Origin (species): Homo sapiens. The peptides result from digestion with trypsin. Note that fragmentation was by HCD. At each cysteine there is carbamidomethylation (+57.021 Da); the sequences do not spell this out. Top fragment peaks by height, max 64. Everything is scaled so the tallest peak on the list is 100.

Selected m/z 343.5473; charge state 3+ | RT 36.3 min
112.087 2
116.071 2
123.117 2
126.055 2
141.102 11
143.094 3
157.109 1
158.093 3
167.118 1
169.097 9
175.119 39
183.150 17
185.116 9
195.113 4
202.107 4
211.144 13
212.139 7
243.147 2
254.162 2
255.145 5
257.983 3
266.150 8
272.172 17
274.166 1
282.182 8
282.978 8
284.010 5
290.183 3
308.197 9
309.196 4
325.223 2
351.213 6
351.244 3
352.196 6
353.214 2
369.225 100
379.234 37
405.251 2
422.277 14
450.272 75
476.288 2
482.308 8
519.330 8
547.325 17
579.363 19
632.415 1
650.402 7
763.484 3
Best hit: APPLAPLPPR (98%)
Formula: C49H81N13O11 | Calculated monoisotopic mass: 1027.6179 Da | Mass error: +2.2 ppm | Explained intensity: 90% | Cleavages seen: 8 of 9
Peak identities:
- 175.119: y1 +R
- 272.172: y2 +P
- 369.225: y3 +P
- 185.116: y3²⁺
- 482.308: y4 +L
- 579.363: y5 +P
- 290.183: y5²⁺
- 650.402: y6 +A
- 763.484: y7 +L
- 169.097: b2 +AP
- 266.150: b3 +P
- 379.234: b4 +L
- 450.272: b5 +A
- 547.325: b6 +P
- 157.109: y1-H2O
- 158.093: y1-NH3
- 254.162: y2-H2O
- 255.145: y2-NH3
- 351.213: y3-H2O
- 352.196: y3-NH3
- 141.102: a2
- 422.277: a5
- 519.330: a6
- 167.118: int(PP-CO)
- 183.150: int(PL-CO)
- 195.113: int(PP)
- 211.144: int(PL)
- 282.182: int(PLA)
- 308.197: int(PPL)
- 405.251: int(PLPP)
- 476.288: int(PPLAP)
- 112.087: imm R-NH3